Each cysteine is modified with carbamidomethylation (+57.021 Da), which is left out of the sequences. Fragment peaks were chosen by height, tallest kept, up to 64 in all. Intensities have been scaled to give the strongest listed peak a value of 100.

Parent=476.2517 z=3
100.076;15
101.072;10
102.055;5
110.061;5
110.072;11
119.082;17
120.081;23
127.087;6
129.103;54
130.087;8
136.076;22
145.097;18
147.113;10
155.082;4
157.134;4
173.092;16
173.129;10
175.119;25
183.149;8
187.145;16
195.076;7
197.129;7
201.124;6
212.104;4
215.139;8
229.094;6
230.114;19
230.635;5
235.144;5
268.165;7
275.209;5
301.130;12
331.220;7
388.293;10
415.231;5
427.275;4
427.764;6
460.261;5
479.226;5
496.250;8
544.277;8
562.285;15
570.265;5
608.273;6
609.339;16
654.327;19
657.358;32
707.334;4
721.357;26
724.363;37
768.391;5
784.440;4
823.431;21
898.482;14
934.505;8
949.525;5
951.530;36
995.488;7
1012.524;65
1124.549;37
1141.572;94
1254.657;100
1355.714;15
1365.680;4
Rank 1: ATLQ(+0.98)NNLPNERR
Probability: 80%
Close rivals: ATLQN(+0.98)NLPNERR (15%)
Source protein: Glyceraldehyde-3-phosphate dehydrogenase, glycosomal (P22512); Protein positions: 314-325; Organism: Trypanosoma brucei
Annotated peaks (top candidate): Imm-E at 102.055, a2+ at 145.097, b2-H2O+ at 155.082, b2+ at 173.092, y1+ at 175.119, internal TL-CO at 187.145, internal TL-H2O at 197.129, internal PN at 212.104, internal TL at 215.139, internal NN at 229.094, y3++ at 230.635, b3-H2O+ at 268.165, y2+ at 331.220, y3+ at 460.261, y9-H2O++ at 562.285, y5-NH3+ at 654.327, y6+ at 784.440, y7+ at 898.482, y8-NH3+ at 995.488, y8+ at 1012.524, y9-NH3+ at 1124.549, y9+ at 1141.572, y10+ at 1254.657, y11+ at 1355.714

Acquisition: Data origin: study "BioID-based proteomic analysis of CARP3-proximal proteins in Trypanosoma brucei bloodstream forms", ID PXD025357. Origin (species): Trypanosoma brucei. Sample conditions: material: cells; time: bloodstream form. Protease for the digest: trypsin. MS instrument: Q Exactive. Where isotope peaks gave a fragment's charge, it was converted to its singly charged m/z.